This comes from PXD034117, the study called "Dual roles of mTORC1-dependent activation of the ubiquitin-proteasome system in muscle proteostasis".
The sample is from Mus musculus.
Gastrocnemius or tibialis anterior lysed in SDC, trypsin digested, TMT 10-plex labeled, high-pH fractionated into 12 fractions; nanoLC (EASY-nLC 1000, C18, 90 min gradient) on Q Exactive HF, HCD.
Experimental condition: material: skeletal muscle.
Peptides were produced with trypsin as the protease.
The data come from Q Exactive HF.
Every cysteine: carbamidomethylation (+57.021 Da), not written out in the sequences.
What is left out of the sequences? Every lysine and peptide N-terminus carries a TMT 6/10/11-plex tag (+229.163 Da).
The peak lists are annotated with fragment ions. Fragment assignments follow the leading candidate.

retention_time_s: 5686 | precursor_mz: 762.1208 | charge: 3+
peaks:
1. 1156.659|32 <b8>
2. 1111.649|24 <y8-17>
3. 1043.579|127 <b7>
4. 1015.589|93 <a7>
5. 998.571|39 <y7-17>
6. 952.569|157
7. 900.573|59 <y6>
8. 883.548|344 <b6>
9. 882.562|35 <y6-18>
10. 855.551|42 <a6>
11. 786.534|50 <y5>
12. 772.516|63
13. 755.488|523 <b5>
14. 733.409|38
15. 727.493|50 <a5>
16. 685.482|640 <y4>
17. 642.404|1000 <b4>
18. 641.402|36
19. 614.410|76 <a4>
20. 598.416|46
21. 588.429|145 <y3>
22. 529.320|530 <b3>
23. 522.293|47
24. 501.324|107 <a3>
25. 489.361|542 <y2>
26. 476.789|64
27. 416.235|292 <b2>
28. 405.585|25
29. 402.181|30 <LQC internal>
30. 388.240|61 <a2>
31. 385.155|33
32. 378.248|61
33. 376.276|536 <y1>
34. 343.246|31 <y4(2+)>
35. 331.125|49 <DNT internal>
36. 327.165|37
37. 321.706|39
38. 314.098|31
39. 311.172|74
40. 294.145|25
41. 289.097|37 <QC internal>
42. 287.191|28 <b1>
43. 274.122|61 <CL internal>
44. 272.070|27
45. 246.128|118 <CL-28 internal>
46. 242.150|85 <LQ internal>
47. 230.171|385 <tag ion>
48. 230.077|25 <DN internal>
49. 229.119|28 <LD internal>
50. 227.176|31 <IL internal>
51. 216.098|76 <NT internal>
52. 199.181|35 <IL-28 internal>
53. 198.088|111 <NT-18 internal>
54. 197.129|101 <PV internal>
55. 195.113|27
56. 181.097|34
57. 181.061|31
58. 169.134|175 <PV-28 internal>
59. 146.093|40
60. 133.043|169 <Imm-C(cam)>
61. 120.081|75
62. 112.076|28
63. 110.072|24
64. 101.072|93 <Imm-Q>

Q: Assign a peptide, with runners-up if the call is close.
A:
#1 GEILLQCLLDNTPVLK 0.99

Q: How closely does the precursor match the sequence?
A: The m/z calculates to 762.1165, so the error is +5.6 ppm.

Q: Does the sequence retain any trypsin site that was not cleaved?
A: No missed cleavages.

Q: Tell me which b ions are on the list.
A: b1, b2, b3, b4, b5, b6, b7 and b8.